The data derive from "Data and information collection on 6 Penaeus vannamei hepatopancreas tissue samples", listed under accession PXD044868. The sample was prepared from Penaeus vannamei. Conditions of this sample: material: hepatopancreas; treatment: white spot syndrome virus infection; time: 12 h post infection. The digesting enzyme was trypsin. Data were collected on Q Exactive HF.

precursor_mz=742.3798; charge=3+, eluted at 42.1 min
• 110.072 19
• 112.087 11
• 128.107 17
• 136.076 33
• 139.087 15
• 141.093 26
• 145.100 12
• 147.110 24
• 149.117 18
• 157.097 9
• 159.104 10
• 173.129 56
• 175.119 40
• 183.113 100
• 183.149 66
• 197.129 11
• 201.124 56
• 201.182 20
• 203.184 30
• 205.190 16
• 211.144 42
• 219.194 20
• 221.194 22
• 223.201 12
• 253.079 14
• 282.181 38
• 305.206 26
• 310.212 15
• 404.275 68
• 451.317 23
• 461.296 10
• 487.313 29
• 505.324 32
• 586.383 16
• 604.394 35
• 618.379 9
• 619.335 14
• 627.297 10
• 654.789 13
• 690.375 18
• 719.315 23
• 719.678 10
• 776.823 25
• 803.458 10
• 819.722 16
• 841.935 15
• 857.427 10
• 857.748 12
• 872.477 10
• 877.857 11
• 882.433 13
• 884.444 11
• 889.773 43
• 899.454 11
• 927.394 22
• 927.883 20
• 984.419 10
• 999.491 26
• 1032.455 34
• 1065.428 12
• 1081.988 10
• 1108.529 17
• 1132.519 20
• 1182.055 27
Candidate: [iTRAQ8plex]-NAEAISINPESYETNIR
Estimated probability: 90%
Lower-ranked matches: none in contention
Mods: an iTRAQ 8-plex tag on the N-terminus; Molecular formula: C88[13C]7H153N26[15N]O34; Monoisotopic mass: 2224.1278 Da; Matched intensity: 11%; Bonds covered: 6 of 16; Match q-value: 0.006; Observed mass: 2224.118 Da
Ion assignments: 112.087 immonium R-NH3, 136.076 immonium Y, 175.119 y1, 619.335 b3, 690.375 b4, 803.458 b5, 872.477 b6-H2O, 882.433 y7, 1108.529 y9